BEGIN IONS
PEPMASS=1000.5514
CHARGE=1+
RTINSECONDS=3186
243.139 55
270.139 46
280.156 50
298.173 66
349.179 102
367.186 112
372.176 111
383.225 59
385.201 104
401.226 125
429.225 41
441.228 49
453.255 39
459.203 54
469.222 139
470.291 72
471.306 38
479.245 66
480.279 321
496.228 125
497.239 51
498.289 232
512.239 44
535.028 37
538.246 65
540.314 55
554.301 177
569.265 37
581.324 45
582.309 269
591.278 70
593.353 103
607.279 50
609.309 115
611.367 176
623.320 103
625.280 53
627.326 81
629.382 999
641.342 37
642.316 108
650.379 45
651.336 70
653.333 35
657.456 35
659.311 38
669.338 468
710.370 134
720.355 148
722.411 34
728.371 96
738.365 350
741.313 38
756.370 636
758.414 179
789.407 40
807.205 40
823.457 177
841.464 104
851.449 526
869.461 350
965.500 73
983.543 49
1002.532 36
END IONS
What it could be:
1. LEEPLSSIL, 0.99
PTMs: none | Formula: C45H77N9O16 | Calculated mass: 999.5488 Da | Matched intensity: 62% | Bonds covered: 7 of 8 | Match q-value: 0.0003 | From protein: Ubiquitin carboxyl-terminal hydrolase 11 (USP11, P51784) | Precursor neutral mass: 999.544 Da
What each peak is:
243.14: b2
298.17: int(PLS)
372.18: b3
385.20: int(PLSS)
401.23: y4-H2O
441.23: a4
469.22: b4
498.29: int(PLSSI)
582.31: b5
611.37: y6-H2O
629.38: y6
641.34: a6
651.34: b6-H2O
669.34: b6
728.37: a7
738.37: b7-H2O
756.37: b7
758.41: y7
841.46: a8
851.45: b8-H2O
869.46: b8
983.54: prec-NH3

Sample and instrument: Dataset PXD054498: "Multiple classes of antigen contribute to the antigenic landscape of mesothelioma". Organism: Homo sapiens. Sample details: material: pleural effusion cells; clinical group: epithelioid malignant pleural mesothelioma; extract: HLA class I peptides (W6/32 immunoprecipitation). No digest: the peptides were measured without adding a protease. Mass spectrometer used: Bruker Daltonics timsTOF series.